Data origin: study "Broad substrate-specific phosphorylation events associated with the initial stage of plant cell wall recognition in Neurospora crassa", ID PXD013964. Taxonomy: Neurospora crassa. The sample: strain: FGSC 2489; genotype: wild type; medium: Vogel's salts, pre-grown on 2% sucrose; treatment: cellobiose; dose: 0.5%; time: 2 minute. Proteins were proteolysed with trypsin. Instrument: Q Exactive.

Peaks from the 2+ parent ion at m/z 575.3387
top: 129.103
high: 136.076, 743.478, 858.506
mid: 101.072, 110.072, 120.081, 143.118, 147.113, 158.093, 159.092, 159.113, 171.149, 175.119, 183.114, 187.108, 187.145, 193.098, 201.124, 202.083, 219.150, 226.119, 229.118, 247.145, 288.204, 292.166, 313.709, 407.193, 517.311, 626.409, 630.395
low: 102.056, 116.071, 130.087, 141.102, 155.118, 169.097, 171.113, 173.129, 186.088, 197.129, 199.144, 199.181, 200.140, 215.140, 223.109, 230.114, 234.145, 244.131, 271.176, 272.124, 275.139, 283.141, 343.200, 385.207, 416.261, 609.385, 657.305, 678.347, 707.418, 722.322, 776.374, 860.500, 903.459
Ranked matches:
- YKDLITQLR (prob. 0.90)
Elemental formula: C52H88N14O15
Calculated monoisotopic mass: 1148.6554 Da
From protein: Sugar phosphate phosphatase (NCU07814, Q7S042)
Protein positions: 154-162
Species: Neurospora crassa
Observed mass: 1148.663 Da
Residues whose order the peaks leave open: Y1-K2
Marked peaks:
101.07  imm(Q)
136.08  imm(Y)
158.09  y1-NH3
175.12  y1
271.18  y2-NH3
275.14  b2-NH3
288.20  y2
292.17  b2
343.20  ITQ internal
407.19  b3
416.26  y3
517.31  y4
630.40  y5
743.48  y6
858.51  y7